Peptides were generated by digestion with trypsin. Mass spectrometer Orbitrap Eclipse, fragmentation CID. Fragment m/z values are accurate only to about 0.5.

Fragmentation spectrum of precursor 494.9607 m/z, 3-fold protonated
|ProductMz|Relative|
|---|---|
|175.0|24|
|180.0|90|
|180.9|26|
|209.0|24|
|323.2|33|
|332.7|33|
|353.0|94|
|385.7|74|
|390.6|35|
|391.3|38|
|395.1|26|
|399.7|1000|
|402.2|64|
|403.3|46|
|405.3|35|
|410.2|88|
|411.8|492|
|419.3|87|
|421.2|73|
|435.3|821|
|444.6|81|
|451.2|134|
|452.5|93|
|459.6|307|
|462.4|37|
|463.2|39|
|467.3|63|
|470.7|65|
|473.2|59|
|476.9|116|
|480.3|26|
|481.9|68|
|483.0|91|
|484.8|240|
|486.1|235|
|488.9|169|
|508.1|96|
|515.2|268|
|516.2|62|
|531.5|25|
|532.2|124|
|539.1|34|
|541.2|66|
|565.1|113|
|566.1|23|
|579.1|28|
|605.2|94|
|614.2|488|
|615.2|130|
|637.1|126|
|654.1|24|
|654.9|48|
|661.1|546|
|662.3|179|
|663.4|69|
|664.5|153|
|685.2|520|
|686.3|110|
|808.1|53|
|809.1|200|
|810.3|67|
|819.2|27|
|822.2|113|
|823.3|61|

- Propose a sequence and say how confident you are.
  1) [+304.2071]-NIEHAVIQVR 99%

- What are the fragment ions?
  175.0 is y1+ | 399.7 is b4++ | 411.8 is y7++ | 435.3 is b5++ | 484.8 is b6++ | 488.9 is prec-H2O+++ | 515.2 is y4+ | 516.2 is y4+ iso1 | 532.2 is b2+ or b7-H2O++ | 541.2 is b7++ | 605.2 is b8++ | 614.2 is y5+ | 615.2 is y5+ iso1 | 654.9 is b9++ | 661.1 is b3+ | 662.3 is b3+ iso1 | 685.2 is y6+ | 686.3 is y6+ iso1 | 822.2 is y7+ | 823.3 is y7+ iso1

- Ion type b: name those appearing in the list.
  b3, b4, b5, b6, b7, b8 and b9.

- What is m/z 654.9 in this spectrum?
  The peak at m/z 654.9 belongs to b9++, i.e. the first 9 residues (NIEHAVIQV), charge 2+.